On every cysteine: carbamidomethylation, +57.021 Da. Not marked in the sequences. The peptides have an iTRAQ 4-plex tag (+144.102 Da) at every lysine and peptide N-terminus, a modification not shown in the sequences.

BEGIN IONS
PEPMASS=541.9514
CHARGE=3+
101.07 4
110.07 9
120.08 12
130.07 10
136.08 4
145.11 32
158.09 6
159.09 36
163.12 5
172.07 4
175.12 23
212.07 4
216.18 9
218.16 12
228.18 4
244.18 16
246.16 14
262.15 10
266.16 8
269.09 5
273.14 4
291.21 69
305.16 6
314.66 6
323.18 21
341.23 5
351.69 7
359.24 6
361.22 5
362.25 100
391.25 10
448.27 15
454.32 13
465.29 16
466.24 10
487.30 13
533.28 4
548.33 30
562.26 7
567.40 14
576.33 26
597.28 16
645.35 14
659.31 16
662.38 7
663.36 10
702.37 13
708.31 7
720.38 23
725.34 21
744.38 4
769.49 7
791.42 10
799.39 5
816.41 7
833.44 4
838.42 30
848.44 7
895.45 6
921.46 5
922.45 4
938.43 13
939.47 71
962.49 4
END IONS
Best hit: VFGQSGAGNNWAK
Est. probability: 0.99
Mods: only the fixed ones; Monoisotopic mass: 1622.8409 Da; Precursor mass error: -5.2 ppm; Matched intensity: 53%; Bond coverage: 12 of 12; Precursor neutral mass: 1622.832 Da; Residues whose order the peaks leave open: none
Fragment annotation:
| m/z | ion |
|---|---|
| 101.07 | imm. Q |
| 120.08 | imm. F |
| 145.11 | intact tag |
| 159.09 | imm. W |
| 172.07 | internal GN |
| 216.18 | a1 |
| 244.18 | b1 |
| 266.16 | y3-NH3^2 |
| 291.21 | y1 |
| 323.18 | y4-NH3^2 |
| 362.25 | y2 |
| 391.25 | b2 |
| 448.27 | b3 |
| 548.33 | y3 |
| 576.33 | b4 |
| 645.35 | b5-H2O |
| 662.38 | y4 |
| 663.36 | b5 |
| 702.37 | b6-H2O |
| 720.38 | b6 |
| 791.42 | b7 |
| 816.41 | y6-NH3 |
| 833.44 | y6 |
| 848.44 | b8 |
| 962.49 | b9 |

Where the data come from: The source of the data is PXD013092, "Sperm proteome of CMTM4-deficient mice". The sample originates from Mus musculus. Proteolytic enzyme: trypsin. Measurements were performed with Q Exactive as the instrument.